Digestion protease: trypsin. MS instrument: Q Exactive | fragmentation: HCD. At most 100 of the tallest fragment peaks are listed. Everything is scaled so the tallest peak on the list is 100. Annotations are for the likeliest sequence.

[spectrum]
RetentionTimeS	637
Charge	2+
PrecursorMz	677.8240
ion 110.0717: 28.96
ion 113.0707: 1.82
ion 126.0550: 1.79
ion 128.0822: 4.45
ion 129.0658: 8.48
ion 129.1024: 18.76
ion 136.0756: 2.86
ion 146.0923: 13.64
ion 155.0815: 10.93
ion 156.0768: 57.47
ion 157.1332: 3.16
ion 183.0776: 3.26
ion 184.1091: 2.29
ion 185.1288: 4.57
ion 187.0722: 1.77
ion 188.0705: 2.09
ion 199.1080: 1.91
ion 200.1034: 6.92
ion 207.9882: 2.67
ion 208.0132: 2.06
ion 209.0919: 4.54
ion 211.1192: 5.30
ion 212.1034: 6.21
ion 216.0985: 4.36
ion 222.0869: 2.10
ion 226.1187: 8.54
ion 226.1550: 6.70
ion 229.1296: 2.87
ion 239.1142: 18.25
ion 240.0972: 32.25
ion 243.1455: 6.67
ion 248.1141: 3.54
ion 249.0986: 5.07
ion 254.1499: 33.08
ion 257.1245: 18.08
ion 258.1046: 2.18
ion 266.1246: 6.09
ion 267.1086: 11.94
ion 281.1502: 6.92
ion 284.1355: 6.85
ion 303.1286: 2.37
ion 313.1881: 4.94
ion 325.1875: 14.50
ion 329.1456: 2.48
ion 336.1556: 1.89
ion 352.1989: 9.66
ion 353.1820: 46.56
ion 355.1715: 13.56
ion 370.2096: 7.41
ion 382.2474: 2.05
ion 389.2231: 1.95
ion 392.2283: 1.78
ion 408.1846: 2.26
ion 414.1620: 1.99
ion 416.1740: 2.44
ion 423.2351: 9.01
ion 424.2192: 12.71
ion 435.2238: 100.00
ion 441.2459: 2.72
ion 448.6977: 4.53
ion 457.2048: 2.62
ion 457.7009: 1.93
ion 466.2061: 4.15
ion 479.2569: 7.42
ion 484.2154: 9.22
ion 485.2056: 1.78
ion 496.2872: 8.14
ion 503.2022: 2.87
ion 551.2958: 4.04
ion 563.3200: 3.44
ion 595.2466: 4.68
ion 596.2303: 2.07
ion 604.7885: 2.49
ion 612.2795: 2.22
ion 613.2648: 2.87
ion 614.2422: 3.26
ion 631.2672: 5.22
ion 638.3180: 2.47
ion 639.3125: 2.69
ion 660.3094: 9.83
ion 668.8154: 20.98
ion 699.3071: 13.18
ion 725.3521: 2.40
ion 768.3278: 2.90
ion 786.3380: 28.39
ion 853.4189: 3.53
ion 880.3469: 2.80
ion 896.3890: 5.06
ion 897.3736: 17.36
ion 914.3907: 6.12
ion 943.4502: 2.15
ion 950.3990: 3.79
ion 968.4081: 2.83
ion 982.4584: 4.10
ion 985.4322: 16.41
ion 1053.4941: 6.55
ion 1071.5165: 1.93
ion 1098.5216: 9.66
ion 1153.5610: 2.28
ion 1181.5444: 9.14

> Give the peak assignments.
y(1) = 156.0768; y(2) = 284.1355; y(3) = 355.1715; y(4) = 484.2154; y(5) = 612.2795; y(6) = 699.3071; y(7) = 786.3380; y(8) = 914.3907; y(8)^2 = 457.7009; y(9) = 985.4322; y(10) = 1098.5216; b(2) = 257.1245; b(3) = 370.2096; b(4) = 441.2459; b(10) = 1071.5165; y(2)-H2O = 266.1246; y(2)-NH3 = 267.1086; y(4)-H2O = 466.2061; y(5)-NH3 = 595.2466; y(7)-H2O = 768.3278; y(8)-H2O = 896.3890; y(8)-NH3 = 897.3736; y(8)-H2O^2 = 448.6977; y(9)-NH3 = 968.4081; y(11)-H2O^2 = 604.7885; b(2)-H2O = 239.1142; b(2)-NH3 = 240.0972; b(3)-H2O = 352.1989; b(3)-NH3 = 353.1820; b(4)-H2O = 423.2351; b(4)-NH3 = 424.2192; b(5)-H2O = 551.2958; b(6)-H2O = 638.3180; b(6)-NH3 = 639.3125; b(7)-H2O = 725.3521; b(8)-H2O = 853.4189; b(9)-H2O = 982.4584; b(10)-H2O = 1053.4941; b(11)-H2O = 1181.5444; a(2) = 229.1296; precursor-H2O^2 = 668.8154; LA-CO internal = 157.1332; LA internal = 185.1288; AQ internal = 200.1034; QS internal = 216.0985; QSS internal = 303.1286; QLA internal = 313.1881; QEA internal = 329.1456; QEAQ internal = 457.2048; imm(H) = 110.0717

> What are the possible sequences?
1. QQLAQSSQEAQH [confident]

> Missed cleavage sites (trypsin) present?
No missed cleavages.